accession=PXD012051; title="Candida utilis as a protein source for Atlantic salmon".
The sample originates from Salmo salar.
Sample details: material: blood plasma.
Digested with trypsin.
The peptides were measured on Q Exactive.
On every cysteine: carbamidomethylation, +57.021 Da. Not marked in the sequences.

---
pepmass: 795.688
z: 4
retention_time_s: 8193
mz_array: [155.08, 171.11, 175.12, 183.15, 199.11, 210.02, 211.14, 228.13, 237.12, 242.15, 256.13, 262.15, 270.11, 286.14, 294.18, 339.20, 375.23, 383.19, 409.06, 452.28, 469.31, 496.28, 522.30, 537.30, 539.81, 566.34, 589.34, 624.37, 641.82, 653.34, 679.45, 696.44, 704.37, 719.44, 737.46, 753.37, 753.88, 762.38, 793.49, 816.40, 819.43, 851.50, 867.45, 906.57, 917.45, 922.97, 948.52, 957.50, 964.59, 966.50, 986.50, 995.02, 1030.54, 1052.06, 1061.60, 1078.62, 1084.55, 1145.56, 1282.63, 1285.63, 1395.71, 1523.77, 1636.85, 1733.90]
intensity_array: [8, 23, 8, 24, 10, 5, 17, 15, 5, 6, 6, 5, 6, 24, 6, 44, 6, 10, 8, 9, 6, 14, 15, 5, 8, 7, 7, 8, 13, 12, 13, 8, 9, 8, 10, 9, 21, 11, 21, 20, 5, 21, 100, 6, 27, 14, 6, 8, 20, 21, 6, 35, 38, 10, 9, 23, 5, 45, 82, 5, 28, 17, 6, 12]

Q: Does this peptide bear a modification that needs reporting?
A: The answer is no.

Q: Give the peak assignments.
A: 155.08 = internal GP, 171.11 = b2, 175.12 = y1, 183.15 = internal PI-CO, 199.11 = internal PT, 211.14 = internal PI, 228.13 = internal IN, 242.15 = internal IQ, 256.13 = internal GPT, 262.15 = y2, 270.11 = internal GDP, 286.14 = b3, 339.20 = internal PIQ, 375.23 = y3, 383.19 = b4, 496.28 = b5, 522.30 = y4, 537.30 = internal PTPIQ, 539.81 = b10^2, 589.34 = internal PIQIH, 624.37 = b6, 641.82 = y10^2, 653.34 = y5, 679.45 = internal PIKINL, 704.37 = internal PIQIHD, 719.44 = b7-H2O, 753.88 = y12-NH3^2, 762.38 = y12^2, 816.40 = y6, 851.50 = b8, 867.45 = y14^2, 917.45 = y7, 957.50 = y16-H2O^2, 964.59 = b9, 966.50 = y16^2, 986.50 = y17-NH3^2, 995.02 = y17^2, 1030.54 = y8, 1061.60 = b10-NH3, 1078.62 = b10, 1145.56 = y9, 1282.63 = y10, 1395.71 = y11, 1523.77 = y12, 1636.85 = y13, 1733.90 = y14

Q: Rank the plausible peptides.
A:
- IGDPIKINLNLGPTPIQIHDLTYMFLSR, 0.99